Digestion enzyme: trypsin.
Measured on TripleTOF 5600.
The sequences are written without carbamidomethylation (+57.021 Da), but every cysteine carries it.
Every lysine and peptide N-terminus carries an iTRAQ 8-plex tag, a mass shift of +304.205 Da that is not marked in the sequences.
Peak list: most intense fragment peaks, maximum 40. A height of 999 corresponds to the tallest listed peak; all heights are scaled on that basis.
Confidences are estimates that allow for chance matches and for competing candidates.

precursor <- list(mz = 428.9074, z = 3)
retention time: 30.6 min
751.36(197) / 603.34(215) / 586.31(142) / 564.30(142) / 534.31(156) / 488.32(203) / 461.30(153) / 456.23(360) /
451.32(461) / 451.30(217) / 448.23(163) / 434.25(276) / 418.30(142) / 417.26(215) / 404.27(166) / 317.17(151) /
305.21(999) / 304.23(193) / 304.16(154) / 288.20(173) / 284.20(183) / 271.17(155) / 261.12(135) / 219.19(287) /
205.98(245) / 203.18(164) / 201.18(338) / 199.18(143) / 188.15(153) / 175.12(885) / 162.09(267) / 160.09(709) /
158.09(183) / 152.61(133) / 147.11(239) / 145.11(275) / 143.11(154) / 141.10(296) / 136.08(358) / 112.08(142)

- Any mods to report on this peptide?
  No.

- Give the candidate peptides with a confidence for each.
  FTEDSLLR (prob. 98%)

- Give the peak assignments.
  y1-NH3: 158.09
y1: 175.12
y2-NH3: 271.17
y2: 288.20
whole tag: 305.21
y4: 488.32
y5: 603.34

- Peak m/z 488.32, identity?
  The peak at m/z 488.32 is the ion y4, which here means the last 4 residues (SLLR), charge 1+.